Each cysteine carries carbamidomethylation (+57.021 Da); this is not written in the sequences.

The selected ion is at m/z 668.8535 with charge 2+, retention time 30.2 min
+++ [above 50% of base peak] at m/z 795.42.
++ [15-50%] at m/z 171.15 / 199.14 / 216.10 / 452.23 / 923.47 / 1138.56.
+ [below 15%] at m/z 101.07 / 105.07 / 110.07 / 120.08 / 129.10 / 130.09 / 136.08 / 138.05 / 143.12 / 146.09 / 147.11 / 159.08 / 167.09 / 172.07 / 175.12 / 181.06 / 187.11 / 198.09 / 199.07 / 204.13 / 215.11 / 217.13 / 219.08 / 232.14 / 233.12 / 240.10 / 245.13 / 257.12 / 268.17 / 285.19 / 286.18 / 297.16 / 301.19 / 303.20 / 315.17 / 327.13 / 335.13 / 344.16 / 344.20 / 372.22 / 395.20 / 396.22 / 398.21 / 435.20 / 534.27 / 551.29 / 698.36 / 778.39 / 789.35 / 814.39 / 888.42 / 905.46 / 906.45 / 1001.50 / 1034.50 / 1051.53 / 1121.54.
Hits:
1. VVSQQPFVGYRG | very high, 99%
Modifications: none
Elemental formula: C61H93N17O17
Error: -0.8 ppm
Bonds covered: 9 of 11
From protein: Long-chain fatty acid transport protein 5 (SLC27A5, Q9Y2P5)
Organism: Homo sapiens
Residues whose order the peaks leave open: R11-G12
Assignments:
m/z 101.07: Q immonium
m/z 120.08: F immonium
m/z 136.08: Y immonium
m/z 171.15: a2
m/z 187.11: internal VS
m/z 198.09: internal SQ-H2O
m/z 199.14: b2
m/z 215.11: y2-NH3
m/z 216.10: internal SQ
m/z 217.13: internal PF-CO
m/z 232.14: y2
m/z 245.13: internal PF
m/z 257.12: internal QQ
m/z 268.17: b3-H2O
m/z 286.18: b3
m/z 297.16: internal VSQ-H2O
m/z 315.17: internal VSQ
m/z 344.16: internal SQQ
m/z 344.20: internal PFV
m/z 395.20: y3
m/z 396.22: b4-H2O
m/z 398.21: y7²⁺
m/z 435.20: y4-NH3
m/z 452.23: y4
m/z 534.27: y5-NH3
m/z 551.29: y5
m/z 698.36: y6
m/z 778.39: y7-NH3
m/z 795.42: y7
m/z 906.45: y8-NH3
m/z 923.47: y8
m/z 1034.50: y9-NH3
m/z 1051.53: y9
m/z 1121.54: y10-NH3
m/z 1138.56: y10

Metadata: The sample was sourced from Homo sapiens. Conditions of this sample: clinical group: histologically normal; time: adult; material: liver; extract: SDS-PAGE gel protein fractionation; method: gel fractionation, LTQ Orbitrap Velos; fraction: 20. Fragmentation was done with HCD.